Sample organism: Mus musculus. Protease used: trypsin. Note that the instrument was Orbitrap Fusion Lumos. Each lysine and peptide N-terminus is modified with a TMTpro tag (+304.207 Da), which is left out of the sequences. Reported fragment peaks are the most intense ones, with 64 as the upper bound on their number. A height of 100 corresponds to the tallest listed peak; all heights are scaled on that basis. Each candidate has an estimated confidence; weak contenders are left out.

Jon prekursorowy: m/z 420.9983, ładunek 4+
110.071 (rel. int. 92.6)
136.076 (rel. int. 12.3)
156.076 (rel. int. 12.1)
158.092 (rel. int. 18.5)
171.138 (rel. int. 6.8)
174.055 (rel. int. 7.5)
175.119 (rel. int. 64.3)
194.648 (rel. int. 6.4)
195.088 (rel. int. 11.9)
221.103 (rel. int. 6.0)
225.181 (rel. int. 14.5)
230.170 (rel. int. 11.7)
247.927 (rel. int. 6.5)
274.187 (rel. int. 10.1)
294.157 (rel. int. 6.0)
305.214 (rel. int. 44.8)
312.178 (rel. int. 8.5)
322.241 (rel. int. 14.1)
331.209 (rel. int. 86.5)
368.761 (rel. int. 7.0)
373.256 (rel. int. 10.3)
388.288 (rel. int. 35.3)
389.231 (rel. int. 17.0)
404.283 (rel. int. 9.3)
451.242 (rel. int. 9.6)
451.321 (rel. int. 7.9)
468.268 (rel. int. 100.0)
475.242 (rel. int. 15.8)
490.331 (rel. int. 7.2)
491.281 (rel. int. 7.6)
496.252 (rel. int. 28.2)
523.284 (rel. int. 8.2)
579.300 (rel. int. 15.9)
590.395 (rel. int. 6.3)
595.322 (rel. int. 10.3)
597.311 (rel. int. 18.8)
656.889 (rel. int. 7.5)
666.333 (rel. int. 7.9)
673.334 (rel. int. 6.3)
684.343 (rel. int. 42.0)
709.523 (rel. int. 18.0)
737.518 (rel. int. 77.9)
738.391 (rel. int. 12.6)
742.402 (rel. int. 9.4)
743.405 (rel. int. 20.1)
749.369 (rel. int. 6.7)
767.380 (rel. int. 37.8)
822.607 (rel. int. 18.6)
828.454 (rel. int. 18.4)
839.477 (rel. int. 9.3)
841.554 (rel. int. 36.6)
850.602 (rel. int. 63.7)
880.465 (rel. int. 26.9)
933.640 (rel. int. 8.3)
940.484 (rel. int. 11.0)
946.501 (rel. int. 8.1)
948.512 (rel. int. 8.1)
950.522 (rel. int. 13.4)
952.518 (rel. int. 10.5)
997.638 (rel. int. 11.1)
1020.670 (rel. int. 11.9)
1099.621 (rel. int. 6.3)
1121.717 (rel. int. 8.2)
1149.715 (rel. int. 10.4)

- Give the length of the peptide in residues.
  It has 9 residues.

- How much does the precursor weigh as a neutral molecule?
  Using (m/z − 1.00728) × 4, the mass is 1679.964 Da.

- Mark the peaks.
  y(1) +R = 175.119, y(2) +V = 274.187, y(3) +G = 331.209, y(4) +H = 468.268, y(5) +E = 597.311, y(6) +S = 684.343, b(1) +K = 737.518, b(2) +L = 850.602, b(3) +M(+15.99) = 997.638, y(1)-17 = 158.092, y(4)-17 = 451.242, y(5)-18 = 579.300, y(6)-18 = 666.333, y(7)-64 = 767.380, y(8)-64 = 880.465, b(3)-64 = 933.640, b(4)-64 = 1020.670, b(5)-64 = 1149.715, a(1) = 709.523, a(2) = 822.607, internal-HG = 195.088, internal-HGV = 294.157, imm. H = 110.071, intact tag = 305.214

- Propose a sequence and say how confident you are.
  KLM(+15.99)SEHGVR - 99%